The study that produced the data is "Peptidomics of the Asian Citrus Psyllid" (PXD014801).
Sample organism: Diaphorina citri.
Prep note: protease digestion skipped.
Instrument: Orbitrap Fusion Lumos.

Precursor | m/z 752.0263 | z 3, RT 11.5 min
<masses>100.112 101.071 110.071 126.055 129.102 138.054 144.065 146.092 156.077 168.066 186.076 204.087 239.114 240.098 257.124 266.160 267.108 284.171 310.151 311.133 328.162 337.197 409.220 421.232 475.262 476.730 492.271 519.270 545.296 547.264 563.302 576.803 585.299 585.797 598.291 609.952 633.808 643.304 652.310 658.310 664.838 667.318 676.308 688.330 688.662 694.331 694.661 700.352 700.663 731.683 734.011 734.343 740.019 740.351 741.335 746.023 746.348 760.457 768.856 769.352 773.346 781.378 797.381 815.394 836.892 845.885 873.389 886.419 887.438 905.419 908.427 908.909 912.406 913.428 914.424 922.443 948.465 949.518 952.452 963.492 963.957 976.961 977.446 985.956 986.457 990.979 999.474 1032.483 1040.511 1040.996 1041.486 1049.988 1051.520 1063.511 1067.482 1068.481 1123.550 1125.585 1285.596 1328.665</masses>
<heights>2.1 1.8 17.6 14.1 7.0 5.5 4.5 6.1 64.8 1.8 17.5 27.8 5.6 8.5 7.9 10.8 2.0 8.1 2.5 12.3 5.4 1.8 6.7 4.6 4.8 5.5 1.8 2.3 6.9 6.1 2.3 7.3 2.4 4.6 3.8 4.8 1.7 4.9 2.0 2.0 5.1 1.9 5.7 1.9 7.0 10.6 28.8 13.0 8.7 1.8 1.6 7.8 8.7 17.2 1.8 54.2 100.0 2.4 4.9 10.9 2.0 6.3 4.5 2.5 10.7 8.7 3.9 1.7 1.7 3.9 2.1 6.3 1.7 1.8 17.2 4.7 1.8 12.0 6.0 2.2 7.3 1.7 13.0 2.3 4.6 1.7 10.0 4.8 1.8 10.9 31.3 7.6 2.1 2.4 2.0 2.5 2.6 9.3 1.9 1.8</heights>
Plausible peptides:
1. QQAVHEATGHKDHDHAAHKH (confidence 99%)
Molecular formula: C94H140N36O30; Error: +1.5 ppm; Backbone bonds with an ion: 17 of 19; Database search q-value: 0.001; Precursor neutral mass: 2253.057 Da; Residues whose order the peaks leave open: A7-G9
Peak annotations: 101.071 is a1, 110.071 is imm H, 156.077 is y1, 239.114 is b2-H2O, 240.098 is b2-NH3, 257.124 is b2, 266.160 is y2-H2O, 267.108 is internal HE, 284.171 is y2, 310.151 is b3-H2O, 311.133 is b3-NH3, 328.162 is b3, 337.197 is internal AHK, 409.220 is b4-H2O, 421.232 is y3, 476.730 is y8++, 492.271 is y4, 547.264 is b5-NH3, 563.302 is y5, 585.299 is b11-H2O++, 585.797 is b11-NH3++, 598.291 is y10++, 643.304 is b12-NH3++, 658.310 is y11-NH3++, 676.308 is b6-NH3, 700.352 is y6, 746.023 is precursor-H2O+++, 746.348 is precursor-NH3+++, 768.856 is b14-H2O++, 769.352 is b14-NH3++, 781.378 is y14++, 797.381 is y7-H2O, 815.394 is y7, 836.892 is y15-H2O++, 845.885 is y15++, 873.389 is b16-NH3++, 905.419 is b9-NH3, 908.427 is b17-H2O++, 908.909 is b17-NH3++, 914.424 is y16++, 922.443 is b9, 952.452 is y8, 963.957 is y17++, 976.961 is b18-H2O++, 977.446 is b18-NH3++, 985.956 is b18++, 986.457 is b18++ iso1, 990.979 is y18-NH3++, 999.474 is y18++, 1040.996 is b19-H2O++, 1041.486 is b10-H2O, 1049.988 is b19++, 1063.511 is y19++, 1067.482 is y9, 1068.481 is y9 iso1, 1285.596 is b12-NH3